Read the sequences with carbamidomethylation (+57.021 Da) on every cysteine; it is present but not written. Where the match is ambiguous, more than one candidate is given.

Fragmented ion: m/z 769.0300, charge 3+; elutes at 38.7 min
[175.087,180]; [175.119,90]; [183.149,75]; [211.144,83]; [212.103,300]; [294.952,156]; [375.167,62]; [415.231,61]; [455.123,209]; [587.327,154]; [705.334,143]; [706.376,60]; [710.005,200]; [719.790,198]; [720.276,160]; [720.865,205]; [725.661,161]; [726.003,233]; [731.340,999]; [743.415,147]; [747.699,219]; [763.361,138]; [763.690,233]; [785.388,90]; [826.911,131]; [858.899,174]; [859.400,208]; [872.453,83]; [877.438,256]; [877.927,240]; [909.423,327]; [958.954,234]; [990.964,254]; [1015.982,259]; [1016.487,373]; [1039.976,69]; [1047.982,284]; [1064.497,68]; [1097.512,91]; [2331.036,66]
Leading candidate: LPNYTM(ox)EGERPEEGVAGGLNR
Reliability: 0.90
Modified residues: oxidation on M6 | Molecular formula: C96H153N29O35S | Calculated monoisotopic mass: 2304.0805 Da | Mass error: -5.3 ppm | Source protein: Ribosome quality control complex subunit TCF25 (TCF25, Q9BQ70) | Residues: 618-638 | Precursor neutral mass: 2304.068 Da | Stretches of unproven order: G8-E12, G14-V15, A16-N20
Annotated peaks: y20^3 at 731.340 | y19-CH4SO^2 iso1 at 1016.487 | y17^2 at 909.423 | y19^2 at 1047.982 | y19-CH4SO^2 at 1015.982 | y18^2 at 990.964 | y18-CH4SO^2 at 958.954 | precursor-NH3^3 iso1 at 763.690 | precursor-CH4SO^3 at 747.699 | y16^2 iso1 at 859.400 | y14^2 at 720.865 | y16^2 at 858.899 | y6 at 587.327 | y8 at 743.415 | precursor-NH3^3 at 763.361 | y15^2 at 785.388 | y1 at 175.119 | y9 at 872.453 | b2 at 211.144 | a2 at 183.149 | internal-PNY at 375.167

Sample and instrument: This one is from Homo sapiens. Fragmented by HCD.